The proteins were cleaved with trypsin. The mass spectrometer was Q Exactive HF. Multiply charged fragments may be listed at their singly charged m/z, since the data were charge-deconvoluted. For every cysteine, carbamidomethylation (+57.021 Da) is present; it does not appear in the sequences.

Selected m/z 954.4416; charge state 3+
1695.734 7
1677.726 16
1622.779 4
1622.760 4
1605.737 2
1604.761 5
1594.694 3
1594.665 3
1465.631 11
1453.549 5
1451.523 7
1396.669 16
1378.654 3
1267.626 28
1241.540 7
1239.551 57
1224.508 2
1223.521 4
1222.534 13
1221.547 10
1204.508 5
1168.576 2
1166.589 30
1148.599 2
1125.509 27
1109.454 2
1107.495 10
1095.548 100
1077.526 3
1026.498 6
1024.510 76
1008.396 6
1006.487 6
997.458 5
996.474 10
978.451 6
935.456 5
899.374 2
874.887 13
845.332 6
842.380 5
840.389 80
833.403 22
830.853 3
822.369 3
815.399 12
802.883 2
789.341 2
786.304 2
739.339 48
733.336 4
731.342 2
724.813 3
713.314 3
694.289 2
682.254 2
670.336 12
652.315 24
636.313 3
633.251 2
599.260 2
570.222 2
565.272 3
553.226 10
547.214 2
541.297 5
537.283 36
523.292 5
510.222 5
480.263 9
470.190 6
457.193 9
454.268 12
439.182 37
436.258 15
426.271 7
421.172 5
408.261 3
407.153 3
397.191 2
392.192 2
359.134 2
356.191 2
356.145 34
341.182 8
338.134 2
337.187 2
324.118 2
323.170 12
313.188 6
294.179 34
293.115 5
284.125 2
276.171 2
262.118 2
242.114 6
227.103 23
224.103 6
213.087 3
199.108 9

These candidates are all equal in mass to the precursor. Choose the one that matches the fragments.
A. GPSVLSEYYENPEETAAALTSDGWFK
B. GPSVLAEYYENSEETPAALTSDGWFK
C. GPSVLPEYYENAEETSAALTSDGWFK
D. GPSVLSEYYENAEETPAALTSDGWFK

A. How many b and y ions match? 24 for A, 11 for B, 12 for C and 18 for D.

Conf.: 0.99
Ion assignments:
294.179  y2+
480.263  y3+
537.283  y4+
652.315  y5+
739.339  y6+
840.389  y7+
1024.510  y9+
1095.548  y10+
1166.589  y11+
1267.626  y12+
1396.669  y13+
1622.779  y15+
242.114  b3+
341.182  b4+
454.268  b5+
541.297  b6+
670.336  b7+
833.403  b8+
996.474  b9+
1125.509  b10+
1239.551  b11+
1465.631  b13+
1594.694  b14+
1695.734  b15+
276.171  y2-H2O+
822.369  y7-H2O+
935.456  y8-H2O+
1006.487  y9-H2O+
1077.526  y10-H2O+
1378.654  y13-H2O+
1604.761  y15-H2O+
1605.737  y15-NH3+
802.883  y15-H2O++
224.103  b3-H2O+
323.170  b4-H2O+
436.258  b5-H2O+
523.292  b6-H2O+
815.399  b8-H2O+
978.451  b9-H2O+
1107.495  b10-H2O+
1221.547  b11-H2O+
1222.534  b11-NH3+
1677.726  b15-H2O+
313.188  a4+
426.271  a5+
199.108  int. PE-CO
227.103  int. PE
293.115  int. EY
338.134  int. PEE-H2O
356.145  int. PEE
359.134  int. DGW
407.153  int. YEN
457.193  int. PEET
470.190  int. ENPE
570.222  int. YYEN